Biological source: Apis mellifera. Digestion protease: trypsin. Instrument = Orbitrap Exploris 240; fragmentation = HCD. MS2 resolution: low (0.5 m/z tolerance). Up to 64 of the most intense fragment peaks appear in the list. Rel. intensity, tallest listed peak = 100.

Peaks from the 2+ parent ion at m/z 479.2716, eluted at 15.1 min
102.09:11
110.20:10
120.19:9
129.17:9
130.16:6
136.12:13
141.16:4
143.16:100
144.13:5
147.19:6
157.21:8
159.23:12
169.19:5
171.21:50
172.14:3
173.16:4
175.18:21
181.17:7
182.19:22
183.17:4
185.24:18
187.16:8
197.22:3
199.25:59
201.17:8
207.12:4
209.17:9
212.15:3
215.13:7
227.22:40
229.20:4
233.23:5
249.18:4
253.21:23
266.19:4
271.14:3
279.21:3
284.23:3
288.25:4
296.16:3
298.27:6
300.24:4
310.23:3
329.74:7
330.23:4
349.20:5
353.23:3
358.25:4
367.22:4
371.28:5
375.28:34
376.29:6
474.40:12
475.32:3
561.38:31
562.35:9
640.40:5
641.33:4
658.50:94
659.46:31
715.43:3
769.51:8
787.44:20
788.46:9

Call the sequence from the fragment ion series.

The uncharged mass of the precursor at m/z 479.2716 (2+) is 956.529 Da.

We read the y series from the C-terminus, starting from water plus a proton (19.018):
y1 175.18: +156.16 = R
y2 288.25: +113.07 = L/I
y3 375.28: +87.03 = S
y4 474.40: +99.12 = V
y5 561.38: +86.98 = S
y6 658.50: +97.12 = P
y7 787.44: +128.94 = E
Whole peptide (MH+) minus the last y ion: 170.10 = a gap (could be A + V, or G + L/I, in either order)

Reading the b ions from the N-terminus, with a proton (1.007) as the start:
b2 171.21: +170.20 = a gap (could be A + V, or G + L/I, in either order)
b3 300.24: +129.03 = E

From these steps alone: <170.20>EPSVSLR. I and L are not distinguished.

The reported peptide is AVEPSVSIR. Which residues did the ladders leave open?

The gap of 170.20 is AV, calculated 170.106.
Calculated mass 956.529 Da; observed 956.529 Da.

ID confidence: 99%
Assigned peaks: 175.18 -> y_1 | 288.25 -> y_2 | 375.28 -> y_3 | 474.40 -> y_4 | 561.38 -> y_5 | 658.50 -> y_6 | 329.74 -> y_6^2 | 787.44 -> y_7 | 171.21 -> b_2 | 300.24 -> b_3 | 157.21 -> y_1-H2O | 358.25 -> y_3-NH3 | 640.40 -> y_6-H2O | 769.51 -> y_7-H2O | 143.16 -> a_2 | 376.29 -> y_3 13C | 475.32 -> y_4 13C | 562.35 -> y_5 13C | 659.46 -> y_6 13C | 788.46 -> y_7 13C